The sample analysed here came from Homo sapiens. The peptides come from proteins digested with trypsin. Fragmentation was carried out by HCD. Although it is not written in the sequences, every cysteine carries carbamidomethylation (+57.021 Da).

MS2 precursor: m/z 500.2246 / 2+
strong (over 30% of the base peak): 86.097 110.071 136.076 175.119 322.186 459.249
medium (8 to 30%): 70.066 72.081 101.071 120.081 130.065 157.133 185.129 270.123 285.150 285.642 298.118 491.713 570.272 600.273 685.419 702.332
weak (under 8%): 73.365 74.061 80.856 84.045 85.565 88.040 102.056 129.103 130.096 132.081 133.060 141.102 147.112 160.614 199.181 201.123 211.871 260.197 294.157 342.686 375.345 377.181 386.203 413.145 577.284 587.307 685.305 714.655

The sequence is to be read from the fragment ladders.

The neutral mass is 998.435 Da for the 2+ precursor at m/z 500.2246.

y ladder from the C-terminus, baseline water + proton = 19.018:
y1 175.119: +156.101 = R
y2 322.186: +147.067 = F
y3 459.249: +137.063 = H
y4 587.307: +128.058 = Q
y5 702.332: +115.025 = D
How far from the last y ion to MH+? 297.11 = a stretch of undetermined residues

Starting from a proton (1.007), the b series reads from the N-terminus:
b 298.118: +297.111 = a stretch of undetermined residues
b 413.145: +115.027 = D

So far the sequence reads (297.111 Da)DQHFR, with masses in place of the unread parts.

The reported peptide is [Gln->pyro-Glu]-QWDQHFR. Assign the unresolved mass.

297.111 = [Gln->pyro-Glu]-QW (calculated 297.111)
The peptide's calculated mass is 998.436 Da.

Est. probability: 0.99
What each peak is:
- a1, 84.05
- immonium D, 88.04
- immonium Q, 101.07
- immonium H, 110.07
- immonium F, 120.08
- y1, 175.12
- a2, 270.12
- y4-NH3^2, 285.64
- y4^2, 294.16
- b2, 298.12
- y2, 322.19
- b3, 413.15
- y3, 459.25
- p-NH3^2, 491.71
- y4-NH3, 570.27
- y4, 587.31
- y5-NH3, 685.31
- y5, 702.33